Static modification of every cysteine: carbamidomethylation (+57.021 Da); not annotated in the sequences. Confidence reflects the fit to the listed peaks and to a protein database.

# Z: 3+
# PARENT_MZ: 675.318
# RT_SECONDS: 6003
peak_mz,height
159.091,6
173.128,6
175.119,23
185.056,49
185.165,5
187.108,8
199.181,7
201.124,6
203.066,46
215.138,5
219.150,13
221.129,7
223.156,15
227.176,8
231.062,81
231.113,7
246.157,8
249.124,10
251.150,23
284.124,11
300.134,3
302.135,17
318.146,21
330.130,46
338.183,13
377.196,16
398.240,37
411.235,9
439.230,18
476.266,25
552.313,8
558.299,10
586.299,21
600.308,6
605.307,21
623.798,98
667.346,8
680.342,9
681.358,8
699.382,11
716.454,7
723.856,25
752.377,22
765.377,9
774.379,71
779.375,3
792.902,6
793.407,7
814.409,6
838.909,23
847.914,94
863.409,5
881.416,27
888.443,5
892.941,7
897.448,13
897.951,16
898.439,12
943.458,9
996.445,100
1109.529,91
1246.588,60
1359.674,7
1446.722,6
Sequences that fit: {"DDVFTSIHIDEFEVMAR": "high, 99%"}
Neutral mass: 2022.932 Da; Residues whose order the peaks leave open: none
Peaks accounted for: [(173.128, "int. SI-CO"), (175.119, "y1"), (201.124, "int. SI"), (203.066, "a2"), (221.129, "int. FT-CO"), (223.156, "int. IH-CO"), (231.062, "b2"), (231.113, "int. FT-H2O"), (246.157, "y2"), (249.124, "int. FT"), (251.150, "int. IH"), (302.135, "a3"), (330.130, "b3"), (338.183, "int. SIH"), (377.196, "y3"), (439.230, "int. TSIH"), (476.266, "y4"), (605.307, "y5"), (623.798, "y10^2"), (680.342, "y11^2"), (723.856, "y12^2"), (752.377, "y6"), (765.377, "y13-H2O^2"), (774.379, "y13^2"), (838.909, "y14-H2O^2"), (847.914, "y14^2"), (863.409, "y7-H2O"), (881.416, "y7"), (888.443, "y15-H2O^2"), (897.448, "y15^2"), (897.951, "y15^2 iso1"), (996.445, "y8"), (1109.529, "y9"), (1246.588, "y10"), (1359.674, "y11")]

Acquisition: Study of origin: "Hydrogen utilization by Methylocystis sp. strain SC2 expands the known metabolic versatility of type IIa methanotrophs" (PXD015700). The sample under study is from Methylocystis hydrogenophila. Recorded for this sample: strain: SC2; material: cells. The peptides come from proteins digested with trypsin. Recorded on Q Exactive.